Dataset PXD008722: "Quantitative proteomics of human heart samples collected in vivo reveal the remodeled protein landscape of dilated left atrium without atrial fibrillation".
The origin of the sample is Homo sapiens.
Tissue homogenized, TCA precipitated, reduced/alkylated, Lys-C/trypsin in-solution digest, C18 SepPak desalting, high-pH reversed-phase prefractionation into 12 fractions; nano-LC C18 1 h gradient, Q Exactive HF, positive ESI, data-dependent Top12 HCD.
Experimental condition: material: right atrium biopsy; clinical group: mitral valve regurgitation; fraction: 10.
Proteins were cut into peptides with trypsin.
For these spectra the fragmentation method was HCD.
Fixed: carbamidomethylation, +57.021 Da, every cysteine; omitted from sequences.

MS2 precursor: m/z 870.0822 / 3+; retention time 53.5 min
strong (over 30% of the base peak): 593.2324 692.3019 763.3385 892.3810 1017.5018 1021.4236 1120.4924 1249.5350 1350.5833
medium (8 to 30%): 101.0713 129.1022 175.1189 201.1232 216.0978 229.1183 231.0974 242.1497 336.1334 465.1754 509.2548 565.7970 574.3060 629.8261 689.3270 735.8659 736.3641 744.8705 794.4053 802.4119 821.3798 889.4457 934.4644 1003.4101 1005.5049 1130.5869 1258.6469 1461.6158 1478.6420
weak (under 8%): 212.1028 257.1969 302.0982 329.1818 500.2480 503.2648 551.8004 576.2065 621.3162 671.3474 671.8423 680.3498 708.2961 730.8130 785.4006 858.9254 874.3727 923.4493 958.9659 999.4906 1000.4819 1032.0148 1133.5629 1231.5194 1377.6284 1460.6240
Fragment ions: y1 +R (175.1189) | y4 +Q[+0.9840]EC (593.2324) | y5 +V (692.3019) | y6 +A (763.3385) | y7 +E (892.3810) | y8 +E (1021.4236) | y9 +V (1120.4924) | y10 +E (1249.5350) | y11 +T (1350.5833) | y12 +Q (1478.6420) | b2 +KK (257.1969) | b2^2 (129.1022) | b4 +MD (503.2648) | b5 +A (574.3060) | b6 +D (689.3270) | b7 +L (802.4119) | b8 +S (889.4457) | b9 +Q (1017.5018) | b9^2 (509.2548) | b10 +L (1130.5869) | b10^2 (565.7970) | b11 +Q (1258.6469) | b11^2 (629.8261) | b12^2 +T (680.3498) | b13^2 +E (744.8705) | b14^2 +V (794.4053) | b15^2 +E (858.9254) | b16^2 +E (923.4493) | b17^2 +A (958.9659) | y4-NH3 (576.2065) | y7-H2O (874.3727) | y8-H2O (1003.4101) | y10-H2O (1231.5194) | y12-H2O (1460.6240) | y12-NH3 (1461.6158) | y12-H2O^2 (730.8130) | b9-H2O (999.4906) | b9-NH3 (1000.4819) | b9-H2O^2 (500.2480) | b11-NH3^2 (621.3162) | b12-H2O^2 (671.3474) | b12-NH3^2 (671.8423) | b13-H2O^2 (735.8659) | b13-NH3^2 (736.3641) | internal-LS (201.1232) | internal-SQ (216.0978) | internal-DL (229.1183) | internal-TE (231.0974) | internal-QL (242.1497) | internal-DAD (302.0982) | internal-LSQ (329.1818) | Imm-Q (101.0713)
Match: KKMDADLSQLQTEVEEAVQ[+0.9840]ECR (very likely, 90%)
Modifications: deamidation on Q19
Molecular formula: C106H178N30O42S2
Calculated monoisotopic mass: 2607.2156 Da
Error: +3.5 ppm
Explained intensity: 90%
Taxon: Homo sapiens
Precursor neutral mass: 2607.225 Da
Order not fixed by the main ion series: M3-D4, Q19-C21